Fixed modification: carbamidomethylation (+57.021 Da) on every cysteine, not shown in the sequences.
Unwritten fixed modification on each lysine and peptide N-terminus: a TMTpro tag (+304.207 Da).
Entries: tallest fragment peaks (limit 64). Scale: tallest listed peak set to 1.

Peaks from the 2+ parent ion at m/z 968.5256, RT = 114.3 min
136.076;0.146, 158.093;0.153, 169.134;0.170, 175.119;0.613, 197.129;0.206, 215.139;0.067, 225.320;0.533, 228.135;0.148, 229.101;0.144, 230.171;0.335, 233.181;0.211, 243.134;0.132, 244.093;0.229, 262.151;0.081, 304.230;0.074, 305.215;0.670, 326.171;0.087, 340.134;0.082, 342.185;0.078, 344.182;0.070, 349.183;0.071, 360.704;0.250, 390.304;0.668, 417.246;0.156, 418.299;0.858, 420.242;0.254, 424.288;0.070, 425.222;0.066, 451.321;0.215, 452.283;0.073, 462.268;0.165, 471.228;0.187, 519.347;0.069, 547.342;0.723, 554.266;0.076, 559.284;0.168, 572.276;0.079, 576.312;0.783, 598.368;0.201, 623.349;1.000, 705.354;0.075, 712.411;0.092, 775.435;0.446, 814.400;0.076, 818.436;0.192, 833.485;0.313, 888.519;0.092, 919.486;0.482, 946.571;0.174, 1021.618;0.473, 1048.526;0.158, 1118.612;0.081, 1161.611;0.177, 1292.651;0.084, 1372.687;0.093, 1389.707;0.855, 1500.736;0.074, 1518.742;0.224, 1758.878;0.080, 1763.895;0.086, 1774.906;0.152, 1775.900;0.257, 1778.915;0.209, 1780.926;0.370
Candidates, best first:
* IEPMLETLENLSSR | confident
Modifications: only the fixed ones; Chemical formula: C77[13C]7H143N19[15N]2O28S; Explained intensity: 60%; Cleavages seen: 13 of 13; Protein: Microtubule-actin cross-linking factor 1 (Macf1, D3ZHV2)
Marked peaks:
* 175.119 = y1
* 262.151 = y2
* 349.183 = y3
* 462.268 = y4
* 576.312 = y5
* 705.354 = y6
* 818.436 = y7
* 919.486 = y8
* 1048.526 = y9
* 1161.611 = y10
* 1292.651 = y11
* 1389.707 = y12
* 1518.742 = y13
* 418.299 = b1
* 547.342 = b2
* 775.435 = b4
* 888.519 = b5
* 1118.612 = b7
* 158.093 = y1-NH3
* 559.284 = y5-NH3
* 1372.687 = y12-NH3
* 1500.736 = y13-H2O
* 390.304 = a1
* 519.347 = a2
* 197.129 = int(TL-H2O)
* 215.139 = int(TL)
* 228.135 = int(NL)
* 229.101 = int(PM)
* 243.134 = int(LE)
* 244.093 = int(EN)
* 326.171 = int(LET-H2O)
* 342.185 = int(PML)
* 344.182 = int(LET)
* 471.228 = int(EPML)
* 572.276 = int(PMLET)
* 305.215 = tag ion
Probable second peptide in the scan: FGNPLLVQDVESYDPVLNPVLNR (3+), giving y5 598.368, b3 623.349, y6 712.411, b5 833.485, b6 946.571, y9 1021.618

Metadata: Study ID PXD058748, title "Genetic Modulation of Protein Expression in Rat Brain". Species: Rattus norvegicus. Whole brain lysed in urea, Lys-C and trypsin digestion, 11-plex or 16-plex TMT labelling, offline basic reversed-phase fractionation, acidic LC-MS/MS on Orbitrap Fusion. Recorded for this sample: material: whole brain. Enzymatic digestion was performed using trypsin. The instrument in this experiment was Orbitrap Fusion; ions were fragmented by HCD.